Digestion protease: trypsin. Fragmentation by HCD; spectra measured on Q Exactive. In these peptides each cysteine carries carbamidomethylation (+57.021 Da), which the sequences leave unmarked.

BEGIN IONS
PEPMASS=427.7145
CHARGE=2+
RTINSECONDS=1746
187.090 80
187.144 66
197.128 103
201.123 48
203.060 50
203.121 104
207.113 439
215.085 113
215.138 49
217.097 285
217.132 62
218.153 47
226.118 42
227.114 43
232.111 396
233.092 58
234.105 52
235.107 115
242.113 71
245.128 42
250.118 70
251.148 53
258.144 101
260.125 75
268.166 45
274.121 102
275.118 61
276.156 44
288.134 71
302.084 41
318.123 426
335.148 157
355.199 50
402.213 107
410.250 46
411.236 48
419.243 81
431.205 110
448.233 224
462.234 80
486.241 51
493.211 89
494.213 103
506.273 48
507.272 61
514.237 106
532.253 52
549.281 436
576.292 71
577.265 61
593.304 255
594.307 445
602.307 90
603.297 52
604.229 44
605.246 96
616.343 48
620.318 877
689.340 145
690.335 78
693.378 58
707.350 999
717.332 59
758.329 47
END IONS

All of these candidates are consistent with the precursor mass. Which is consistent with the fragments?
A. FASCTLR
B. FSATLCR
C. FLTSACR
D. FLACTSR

B

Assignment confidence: secure
Peak assignments:
int TL-CO	187.144
int TL-H2O	197.128
a2+	207.113
int TL	215.138
b2-H2O+	217.097
b2+	235.107
int SAT-H2O	242.113
int SAT	260.125
int LC	274.121
b3-H2O+	288.134
y2-NH3+	318.123
y2+	335.148
y3-NH3+	431.205
y3+	448.233
y4-NH3+	532.253
y4+	549.281
y5-H2O+	602.307
y5-NH3+	603.297
y5+	620.318
y6-H2O+	689.340
y6+	707.350